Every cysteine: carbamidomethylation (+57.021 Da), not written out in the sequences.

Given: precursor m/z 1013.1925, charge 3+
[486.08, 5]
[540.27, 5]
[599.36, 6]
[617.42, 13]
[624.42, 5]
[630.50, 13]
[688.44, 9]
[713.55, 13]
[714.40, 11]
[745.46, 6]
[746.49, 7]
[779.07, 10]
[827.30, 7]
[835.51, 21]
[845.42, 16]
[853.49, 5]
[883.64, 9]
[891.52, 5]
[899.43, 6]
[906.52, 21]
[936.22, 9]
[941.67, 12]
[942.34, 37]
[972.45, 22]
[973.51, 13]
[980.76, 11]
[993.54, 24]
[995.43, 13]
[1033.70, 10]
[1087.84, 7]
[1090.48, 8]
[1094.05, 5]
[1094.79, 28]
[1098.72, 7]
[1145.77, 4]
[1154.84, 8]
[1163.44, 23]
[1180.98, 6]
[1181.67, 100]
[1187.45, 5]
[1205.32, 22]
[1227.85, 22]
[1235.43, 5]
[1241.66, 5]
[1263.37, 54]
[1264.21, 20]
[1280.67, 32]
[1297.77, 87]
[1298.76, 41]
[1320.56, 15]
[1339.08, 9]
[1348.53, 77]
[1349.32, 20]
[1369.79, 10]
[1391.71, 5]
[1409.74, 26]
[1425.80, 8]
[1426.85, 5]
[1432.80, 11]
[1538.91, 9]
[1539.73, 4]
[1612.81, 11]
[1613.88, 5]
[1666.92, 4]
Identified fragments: 486.08 is b9²⁺; 630.50 is y5; 713.55 is b7; 745.46 is y6; 779.07 is y13²⁺; 835.51 is y14²⁺; 972.45 is y8; 973.51 is y8 isotope; 1033.70 is b19²⁺; 1087.84 is y9; 1098.72 is y19²⁺; 1163.44 is y20²⁺; 1227.85 is y21²⁺; 1263.37 is y22²⁺; 1280.67 is y11-NH3; 1297.77 is y11; 1298.76 is y11 isotope; 1348.53 is y24²⁺; 1425.80 is y12; 1426.85 is y12 isotope; 1538.91 is y13-H2O; 1539.73 is y13-H2O isotope; 1612.81 is b15; 1613.88 is b15 isotope
Potential peptides: {"VDKGLAEEQNGVQLMKPIDNLDNLLDR": "99%"}
Chemical formula: C129H217N37O45S
Calculated mass: 3036.5550 Da
Backbone bonds with an ion: 14 of 26
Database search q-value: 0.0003
Source protein: Fructose-bisphosphate aldolase class 1 (fda, A6QK93)
Position in protein: 102-128
Taxon: Staphylococcus aureus
Precursor neutral mass: 3036.556 Da
Order not fixed by the main ion series: V1-K3, G4-L5, N10-Q13, P17-I18, N20-L21, N23-R27

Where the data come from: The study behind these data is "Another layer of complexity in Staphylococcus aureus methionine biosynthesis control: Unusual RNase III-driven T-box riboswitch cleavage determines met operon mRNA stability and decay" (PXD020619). Derived from Staphylococcus aureus subsp. aureus str. Newman. The sample: strain: Newman; material: cells; medium: chemically defined medium without methionine; treatment: methionine addition after methionine deprivation; dose: 10 mM methionine. Proteolysis was carried out with trypsin. The fragment scans are low resolution (about ±0.5 m/z).